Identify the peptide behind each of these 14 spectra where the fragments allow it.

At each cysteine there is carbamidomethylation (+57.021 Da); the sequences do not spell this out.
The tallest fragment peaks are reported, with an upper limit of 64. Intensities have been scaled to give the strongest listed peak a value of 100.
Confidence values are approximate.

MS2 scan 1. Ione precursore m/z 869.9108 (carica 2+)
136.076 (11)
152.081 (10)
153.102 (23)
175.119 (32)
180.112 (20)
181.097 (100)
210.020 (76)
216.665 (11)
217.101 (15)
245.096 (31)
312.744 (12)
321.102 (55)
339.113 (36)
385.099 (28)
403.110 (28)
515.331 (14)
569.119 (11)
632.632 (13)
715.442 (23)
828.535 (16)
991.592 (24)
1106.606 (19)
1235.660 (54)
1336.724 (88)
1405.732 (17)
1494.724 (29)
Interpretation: M(+15.99)PWNADRYPASMKR
P(correct): 55%
Other candidates: another sequence or form (45%)
Measured neutral mass: 1737.807 Da
Ion assignments:
ion	m/z
imm. Y	136.08
y1	175.12
b2-CH4SO	181.10
a2	217.10
b2	245.10
y12	1494.72

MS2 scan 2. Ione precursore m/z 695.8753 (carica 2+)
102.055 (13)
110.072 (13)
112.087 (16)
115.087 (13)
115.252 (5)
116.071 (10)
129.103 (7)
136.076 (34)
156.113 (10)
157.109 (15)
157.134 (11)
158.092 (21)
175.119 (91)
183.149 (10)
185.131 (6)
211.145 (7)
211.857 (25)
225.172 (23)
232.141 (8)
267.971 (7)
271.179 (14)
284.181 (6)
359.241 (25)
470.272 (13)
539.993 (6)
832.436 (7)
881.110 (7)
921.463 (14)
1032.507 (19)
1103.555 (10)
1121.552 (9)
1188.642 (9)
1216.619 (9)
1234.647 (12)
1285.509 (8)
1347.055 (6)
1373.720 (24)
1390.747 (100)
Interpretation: RLAEQAYAEALR
P(correct): 95%
Measured neutral mass: 1389.736 Da
Ion assignments:
ion	m/z
imm. E	102.06
imm. R-NH3	112.09
imm. Y	136.08
y1-H2O	157.11
int. LA-CO	157.13
y1-NH3	158.09
y1	175.12
int. LA	185.13
y2-NH3	271.18
y3	359.24
b4	470.27
b7	832.44
y8	921.46
b9	1032.51
b10	1103.56
y10	1121.55
a11	1188.64
b11	1216.62
y11	1234.65
p	1390.75

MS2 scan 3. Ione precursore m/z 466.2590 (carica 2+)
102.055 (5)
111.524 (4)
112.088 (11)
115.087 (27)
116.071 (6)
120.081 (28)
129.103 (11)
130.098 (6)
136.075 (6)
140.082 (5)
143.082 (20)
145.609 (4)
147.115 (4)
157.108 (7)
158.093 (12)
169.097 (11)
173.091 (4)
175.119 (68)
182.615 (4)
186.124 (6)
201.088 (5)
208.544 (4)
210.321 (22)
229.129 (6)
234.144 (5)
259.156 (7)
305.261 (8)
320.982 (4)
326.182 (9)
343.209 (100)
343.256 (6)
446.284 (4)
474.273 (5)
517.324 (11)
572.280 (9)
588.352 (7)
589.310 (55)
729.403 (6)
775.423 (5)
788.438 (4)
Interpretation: RFGLDPAR
P(correct): 85%
Other candidates: another sequence or form (15%)
Measured neutral mass: 930.503 Da
Ion assignments:
ion	m/z
imm. R-NH3	112.09
imm. F	120.08
y1-H2O	157.11
y1-NH3	158.09
int. PA	169.10
y1	175.12
y2-NH3	229.13
y3-NH3	326.18
y3	343.21
b5-NH3	572.28
b5	589.31

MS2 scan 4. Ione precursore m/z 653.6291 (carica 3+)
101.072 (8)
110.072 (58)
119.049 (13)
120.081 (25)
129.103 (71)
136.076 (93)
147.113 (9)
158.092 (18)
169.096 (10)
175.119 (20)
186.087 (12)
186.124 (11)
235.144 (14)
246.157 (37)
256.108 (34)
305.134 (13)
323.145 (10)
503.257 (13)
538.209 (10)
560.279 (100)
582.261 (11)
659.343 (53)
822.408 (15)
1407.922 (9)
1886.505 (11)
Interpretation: not identified
Measured neutral mass: 1957.865 Da

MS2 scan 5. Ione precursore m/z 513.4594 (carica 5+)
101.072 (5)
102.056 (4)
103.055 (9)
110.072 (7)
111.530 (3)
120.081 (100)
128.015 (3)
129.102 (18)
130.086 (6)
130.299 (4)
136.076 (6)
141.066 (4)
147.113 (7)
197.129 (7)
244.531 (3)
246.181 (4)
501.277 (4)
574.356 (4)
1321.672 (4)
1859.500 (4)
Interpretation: unidentified
Measured neutral mass: 2562.261 Da

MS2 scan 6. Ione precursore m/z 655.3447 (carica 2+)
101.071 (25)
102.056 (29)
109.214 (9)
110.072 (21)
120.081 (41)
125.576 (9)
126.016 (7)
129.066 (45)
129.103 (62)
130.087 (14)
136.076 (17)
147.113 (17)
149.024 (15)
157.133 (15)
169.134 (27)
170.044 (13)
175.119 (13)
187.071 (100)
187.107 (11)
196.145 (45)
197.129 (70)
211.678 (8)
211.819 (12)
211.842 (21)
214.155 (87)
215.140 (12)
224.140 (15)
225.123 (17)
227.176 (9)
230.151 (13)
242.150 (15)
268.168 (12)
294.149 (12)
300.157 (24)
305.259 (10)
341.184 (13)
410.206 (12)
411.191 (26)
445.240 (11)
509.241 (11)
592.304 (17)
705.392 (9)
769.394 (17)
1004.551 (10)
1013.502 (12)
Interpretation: QIGEILFSQM(+15.99)K
P(correct): 90%
Measured neutral mass: 1308.675 Da
Ion assignments:
ion	m/z
a1	101.07
imm. E	102.06
imm. F	120.08
y1-H2O	129.10
y1-NH3	130.09
y1	147.11
a2	214.16
b2-H2O	224.14
b2-NH3	225.12
y2-CH4SO	230.15
b2	242.15
y2	294.15
int. IGE	300.16
b4-H2O	410.21
b4-NH3	411.19
y4-CH4SO	445.24
y4	509.24
y6-CH4SO	705.39
y6	769.39

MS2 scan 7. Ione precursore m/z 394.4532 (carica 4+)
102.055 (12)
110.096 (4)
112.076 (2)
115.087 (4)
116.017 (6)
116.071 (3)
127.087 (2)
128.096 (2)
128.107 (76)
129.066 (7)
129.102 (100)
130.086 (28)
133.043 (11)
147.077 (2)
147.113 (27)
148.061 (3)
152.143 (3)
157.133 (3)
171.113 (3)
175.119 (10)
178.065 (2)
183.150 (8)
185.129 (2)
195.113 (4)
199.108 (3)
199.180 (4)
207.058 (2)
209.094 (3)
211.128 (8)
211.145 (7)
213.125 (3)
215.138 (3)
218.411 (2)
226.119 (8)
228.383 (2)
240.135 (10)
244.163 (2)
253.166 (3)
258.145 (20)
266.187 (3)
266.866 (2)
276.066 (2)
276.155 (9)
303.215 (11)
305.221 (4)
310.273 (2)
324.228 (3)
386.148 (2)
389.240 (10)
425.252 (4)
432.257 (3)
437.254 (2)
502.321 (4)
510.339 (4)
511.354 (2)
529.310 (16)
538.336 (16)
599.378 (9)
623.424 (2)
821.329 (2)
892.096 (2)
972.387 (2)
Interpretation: none found
Measured neutral mass: 1573.784 Da

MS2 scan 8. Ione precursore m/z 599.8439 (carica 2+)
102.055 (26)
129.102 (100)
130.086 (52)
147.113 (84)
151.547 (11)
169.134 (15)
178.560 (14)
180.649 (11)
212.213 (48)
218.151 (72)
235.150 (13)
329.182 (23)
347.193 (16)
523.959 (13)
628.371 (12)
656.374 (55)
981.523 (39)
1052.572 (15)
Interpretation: RVEITGPVEAK
P(correct): 90%
Measured neutral mass: 1197.673 Da
Ion assignments:
ion	m/z
imm. E	102.06
y1-H2O	129.10
y1-NH3	130.09
y1	147.11
y2	218.15
y3-H2O	329.18
y3	347.19
b6	656.37
b10	1052.57

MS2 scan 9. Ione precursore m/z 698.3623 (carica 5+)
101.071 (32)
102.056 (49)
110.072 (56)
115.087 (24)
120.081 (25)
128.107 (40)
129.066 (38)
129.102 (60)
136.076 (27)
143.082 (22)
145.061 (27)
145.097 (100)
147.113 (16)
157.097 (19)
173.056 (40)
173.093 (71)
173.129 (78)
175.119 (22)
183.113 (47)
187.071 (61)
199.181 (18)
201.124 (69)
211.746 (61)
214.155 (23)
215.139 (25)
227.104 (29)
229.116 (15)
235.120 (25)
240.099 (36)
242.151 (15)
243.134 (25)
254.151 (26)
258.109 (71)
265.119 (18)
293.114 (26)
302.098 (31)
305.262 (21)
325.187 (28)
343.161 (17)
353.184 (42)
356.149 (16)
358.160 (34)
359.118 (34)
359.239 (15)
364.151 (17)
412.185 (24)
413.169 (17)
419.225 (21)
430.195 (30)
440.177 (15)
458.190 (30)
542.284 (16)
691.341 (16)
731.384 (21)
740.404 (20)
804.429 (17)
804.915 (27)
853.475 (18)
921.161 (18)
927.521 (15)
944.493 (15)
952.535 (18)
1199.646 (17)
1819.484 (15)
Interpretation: DGEGVVTAADIELPHDVEIINPNHVIAHLSAGGK
P(correct): 60%
Other candidates: another sequence or form (40%)
Measured neutral mass: 3486.775 Da
Ion assignments:
ion	m/z
imm. E	102.06
imm. H	110.07
y1-H2O	129.10
a2	145.06
y1	147.11
b2	173.06
b3	302.10
b4	359.12
y5	419.23
a5	430.20
b5-H2O	440.18
b5	458.19
y8	740.40

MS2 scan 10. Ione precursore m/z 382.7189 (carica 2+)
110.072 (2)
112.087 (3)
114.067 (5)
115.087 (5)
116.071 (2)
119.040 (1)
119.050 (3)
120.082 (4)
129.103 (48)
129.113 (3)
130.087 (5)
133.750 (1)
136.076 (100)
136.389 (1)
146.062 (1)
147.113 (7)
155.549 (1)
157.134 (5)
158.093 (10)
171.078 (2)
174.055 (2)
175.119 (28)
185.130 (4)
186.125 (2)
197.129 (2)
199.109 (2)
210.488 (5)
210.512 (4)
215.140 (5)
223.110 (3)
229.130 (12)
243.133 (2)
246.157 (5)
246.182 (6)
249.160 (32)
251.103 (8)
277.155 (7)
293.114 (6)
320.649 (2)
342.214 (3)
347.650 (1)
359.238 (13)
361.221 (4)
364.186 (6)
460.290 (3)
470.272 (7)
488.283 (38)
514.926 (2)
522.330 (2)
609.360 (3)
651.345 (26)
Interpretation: IYAGNVK
P(correct): 45%
Other candidates: another sequence or form (55%)
Measured neutral mass: 763.423 Da
Ion assignments:
ion	m/z
y1-H2O	129.10
y1-NH3	130.09
imm. Y	136.08
y1	147.11
y2	246.18
a2	249.16
b2	277.16
y3-H2O	342.21
y5	488.28
y6	651.35

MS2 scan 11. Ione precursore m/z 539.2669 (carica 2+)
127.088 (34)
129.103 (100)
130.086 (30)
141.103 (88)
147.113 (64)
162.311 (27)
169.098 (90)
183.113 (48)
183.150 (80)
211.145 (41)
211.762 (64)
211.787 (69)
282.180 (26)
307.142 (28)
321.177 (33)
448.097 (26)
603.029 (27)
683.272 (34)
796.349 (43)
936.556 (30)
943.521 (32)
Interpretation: APILSDSSCK
P(correct): 90%
Measured neutral mass: 1076.519 Da
Ion assignments:
ion	m/z
y1-H2O	129.10
y1-NH3	130.09
a2	141.10
y1	147.11
b2	169.10
b3	282.18
y2	307.14
y6	683.27
y7	796.35

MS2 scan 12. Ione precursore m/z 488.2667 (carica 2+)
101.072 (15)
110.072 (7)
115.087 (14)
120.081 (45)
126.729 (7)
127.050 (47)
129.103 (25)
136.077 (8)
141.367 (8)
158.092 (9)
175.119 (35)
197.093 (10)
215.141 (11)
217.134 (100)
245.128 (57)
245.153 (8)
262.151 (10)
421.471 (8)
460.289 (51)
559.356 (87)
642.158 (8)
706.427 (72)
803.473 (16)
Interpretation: GDPFVTLAR
P(correct): 95%
Measured neutral mass: 974.519 Da
Ion assignments:
ion	m/z
imm. F	120.08
y1-NH3	158.09
y1	175.12
int. TL	215.14
int. PF-CO	217.13
int. PF	245.13
y4	460.29
y5	559.36
y6	706.43
y7	803.47

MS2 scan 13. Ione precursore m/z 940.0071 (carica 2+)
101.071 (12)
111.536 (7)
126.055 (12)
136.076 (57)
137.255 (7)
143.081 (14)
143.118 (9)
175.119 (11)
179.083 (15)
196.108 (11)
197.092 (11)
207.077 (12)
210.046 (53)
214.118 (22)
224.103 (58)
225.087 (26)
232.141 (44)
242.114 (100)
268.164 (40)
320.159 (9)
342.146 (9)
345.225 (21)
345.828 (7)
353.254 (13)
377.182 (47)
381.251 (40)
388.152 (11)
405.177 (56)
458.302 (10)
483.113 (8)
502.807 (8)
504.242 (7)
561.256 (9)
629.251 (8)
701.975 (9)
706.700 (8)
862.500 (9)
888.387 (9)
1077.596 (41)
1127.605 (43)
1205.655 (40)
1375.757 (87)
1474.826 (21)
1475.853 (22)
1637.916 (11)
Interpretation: no reliable match
Measured neutral mass: 1878.000 Da

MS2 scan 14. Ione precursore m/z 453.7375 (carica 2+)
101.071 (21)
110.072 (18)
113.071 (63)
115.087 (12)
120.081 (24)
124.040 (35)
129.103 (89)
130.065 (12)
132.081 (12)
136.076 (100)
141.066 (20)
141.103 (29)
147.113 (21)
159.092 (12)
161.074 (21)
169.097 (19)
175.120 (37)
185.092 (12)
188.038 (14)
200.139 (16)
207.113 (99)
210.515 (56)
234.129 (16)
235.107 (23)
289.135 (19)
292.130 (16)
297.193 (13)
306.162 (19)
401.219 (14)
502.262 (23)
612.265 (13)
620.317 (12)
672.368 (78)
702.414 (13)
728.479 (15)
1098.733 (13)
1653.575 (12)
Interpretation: AYGLTPER
P(correct): 75%
Other candidates: another sequence or form (25%)
Measured neutral mass: 905.460 Da
Ion assignments:
ion	m/z
imm. Y	136.08
y1	175.12
a2	207.11
b2	235.11
b3	292.13
y3	401.22
y4	502.26
y6	672.37

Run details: The sample was obtained from Cupriavidus necator H16. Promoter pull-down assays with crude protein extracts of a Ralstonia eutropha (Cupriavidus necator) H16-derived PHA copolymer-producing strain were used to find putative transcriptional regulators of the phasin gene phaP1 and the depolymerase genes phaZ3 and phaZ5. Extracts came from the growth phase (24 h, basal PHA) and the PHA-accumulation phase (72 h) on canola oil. Proteolytic enzyme: trypsin. Spectrometer: Q Exactive HF. The peak lists were processed by MaxQuant, which moves fragments of known charge to their 1+ m/z.